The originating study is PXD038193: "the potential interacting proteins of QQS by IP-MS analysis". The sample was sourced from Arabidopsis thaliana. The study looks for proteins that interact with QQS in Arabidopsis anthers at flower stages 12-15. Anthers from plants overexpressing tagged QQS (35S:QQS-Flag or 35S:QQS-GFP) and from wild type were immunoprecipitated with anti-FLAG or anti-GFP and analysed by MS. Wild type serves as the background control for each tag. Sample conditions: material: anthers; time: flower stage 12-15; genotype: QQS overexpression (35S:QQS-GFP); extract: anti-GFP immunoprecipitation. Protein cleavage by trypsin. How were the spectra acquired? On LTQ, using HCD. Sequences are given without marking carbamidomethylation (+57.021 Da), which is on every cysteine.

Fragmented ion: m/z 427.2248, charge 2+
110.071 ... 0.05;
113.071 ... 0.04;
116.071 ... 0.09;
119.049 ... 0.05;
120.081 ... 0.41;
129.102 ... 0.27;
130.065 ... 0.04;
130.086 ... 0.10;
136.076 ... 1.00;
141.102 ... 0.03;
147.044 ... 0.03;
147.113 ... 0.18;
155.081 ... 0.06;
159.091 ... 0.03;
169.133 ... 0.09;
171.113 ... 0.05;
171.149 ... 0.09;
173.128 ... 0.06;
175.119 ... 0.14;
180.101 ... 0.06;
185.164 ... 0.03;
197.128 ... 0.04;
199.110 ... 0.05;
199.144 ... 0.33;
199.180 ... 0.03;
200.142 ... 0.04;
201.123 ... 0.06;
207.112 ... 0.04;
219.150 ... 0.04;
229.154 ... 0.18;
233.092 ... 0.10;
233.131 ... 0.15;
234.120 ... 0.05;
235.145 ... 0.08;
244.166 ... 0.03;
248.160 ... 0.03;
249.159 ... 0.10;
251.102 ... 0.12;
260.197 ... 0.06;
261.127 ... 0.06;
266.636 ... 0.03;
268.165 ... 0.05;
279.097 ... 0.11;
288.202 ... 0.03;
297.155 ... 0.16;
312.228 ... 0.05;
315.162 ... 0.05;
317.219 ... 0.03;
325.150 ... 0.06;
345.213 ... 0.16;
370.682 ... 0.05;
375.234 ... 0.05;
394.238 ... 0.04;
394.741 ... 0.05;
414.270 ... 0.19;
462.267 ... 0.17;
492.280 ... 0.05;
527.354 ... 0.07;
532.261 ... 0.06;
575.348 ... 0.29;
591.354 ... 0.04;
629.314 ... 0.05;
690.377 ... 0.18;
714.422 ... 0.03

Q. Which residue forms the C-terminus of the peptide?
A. Arginine [R].

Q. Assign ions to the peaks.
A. Y immonium = 136.076, y1 = 175.119, a2 = 251.102, b2 = 279.097, y2 = 288.202, y3 = 375.234, y4 = 462.267, y5 = 575.348, y6 = 690.377

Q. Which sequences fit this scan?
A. YDLSSIR (confident, 98%)

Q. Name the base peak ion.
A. m/z 136.076, ion Y immonium, the immonium ion of tyrosine.

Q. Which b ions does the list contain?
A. b2.